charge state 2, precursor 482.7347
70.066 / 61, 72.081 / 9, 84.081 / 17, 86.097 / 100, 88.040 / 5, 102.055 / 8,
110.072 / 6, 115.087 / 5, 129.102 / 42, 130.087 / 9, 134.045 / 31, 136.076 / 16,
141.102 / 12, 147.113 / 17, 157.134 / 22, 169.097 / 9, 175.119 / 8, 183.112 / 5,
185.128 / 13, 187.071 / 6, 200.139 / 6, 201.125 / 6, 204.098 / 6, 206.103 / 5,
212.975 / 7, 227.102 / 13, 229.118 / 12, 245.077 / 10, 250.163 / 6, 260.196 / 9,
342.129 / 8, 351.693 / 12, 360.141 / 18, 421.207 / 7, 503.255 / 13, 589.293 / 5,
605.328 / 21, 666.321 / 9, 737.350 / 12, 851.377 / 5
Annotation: 70.066 [immonium P]; 84.081 [immonium K-NH3]; 86.097 [immonium L/I]; 88.040 [immonium D]; 102.055 [immonium E]; 134.045 [y1]; 136.076 [immonium Y]; 157.134 [a2]; 185.128 [b2]; 200.139 [int. AK]; 227.102 [int. EP]; 245.077 [y2-H2O]; 342.129 [y3-H2O]; 351.693 [b6^2]; 360.141 [y3]; 421.207 [int. KYE]; 605.328 [b5]; 851.377 [y7]
Likeliest peptide: LAKYEPED
Probability: 98%
Chemical formula: C43H65N9O16
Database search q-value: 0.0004
Protein match: Leucine zipper transcription factor-like protein 1 (LZTFL1, Q3ZBL4)
Location: 292-299
Organism: Bos taurus
Precursor neutral mass: 963.455 Da
Residues whose order the peaks leave open: K3-E5

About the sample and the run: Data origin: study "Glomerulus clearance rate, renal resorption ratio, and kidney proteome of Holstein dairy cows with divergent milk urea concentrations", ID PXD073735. Sample from Bos taurus. Sample details: strain: German Holstein; material: kidney cortex and medulla; medium: total mixed ration, 15% crude protein. Digestion of the proteins employed trypsin. The instrument used was Q Exactive HF.